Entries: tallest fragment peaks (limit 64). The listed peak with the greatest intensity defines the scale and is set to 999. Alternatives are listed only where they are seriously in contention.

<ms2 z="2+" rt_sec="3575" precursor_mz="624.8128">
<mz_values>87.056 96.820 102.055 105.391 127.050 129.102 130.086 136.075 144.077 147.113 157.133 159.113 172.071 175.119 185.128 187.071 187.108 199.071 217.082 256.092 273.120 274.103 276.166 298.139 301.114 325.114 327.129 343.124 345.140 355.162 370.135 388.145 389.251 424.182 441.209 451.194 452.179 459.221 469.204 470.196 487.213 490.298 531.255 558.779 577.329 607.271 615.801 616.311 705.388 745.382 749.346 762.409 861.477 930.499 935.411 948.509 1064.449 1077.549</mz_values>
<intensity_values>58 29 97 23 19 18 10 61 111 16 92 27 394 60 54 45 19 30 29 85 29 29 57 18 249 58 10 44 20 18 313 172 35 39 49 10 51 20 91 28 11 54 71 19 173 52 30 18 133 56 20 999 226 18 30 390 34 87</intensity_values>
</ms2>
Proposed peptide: (cam)-GGESVGQSTLTR (confidence 70%)
Annotation:
  87.056 a1
  102.055 imm(E)
  144.077 a2
  159.113 internal SV-CO
  172.071 b2
  175.119 y1
  187.071 internal GE
  187.108 internal SV
  199.071 internal ES-H2O
  217.082 internal ES
  256.092 internal GES-H2O
  273.120 a3
  274.103 internal GES
  276.166 y2
  301.114 b3
  370.135 b4-H2O
  388.145 b4
  389.251 y3
  459.221 a5
  469.204 b5-H2O
  487.213 b5
  490.298 y4
  558.779 y11-H2O^2
  577.329 y5
  615.801 prec-H2O^2
  705.388 y6
  745.382 y7-NH3
  762.409 y7
  861.477 y8
  930.499 y9-H2O
  948.509 y9
  1077.549 y10

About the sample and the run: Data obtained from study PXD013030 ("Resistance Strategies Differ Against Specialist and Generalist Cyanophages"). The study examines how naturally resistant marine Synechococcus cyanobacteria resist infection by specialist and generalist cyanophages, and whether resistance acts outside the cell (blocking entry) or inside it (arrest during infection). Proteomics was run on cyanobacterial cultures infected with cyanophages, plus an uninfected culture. Sample conditions: organism: Synechococcus; treatment: cyanophage infection. Peptides were generated by digestion with trypsin. Fragment spectra were generated by HCD and measured on Q Exactive.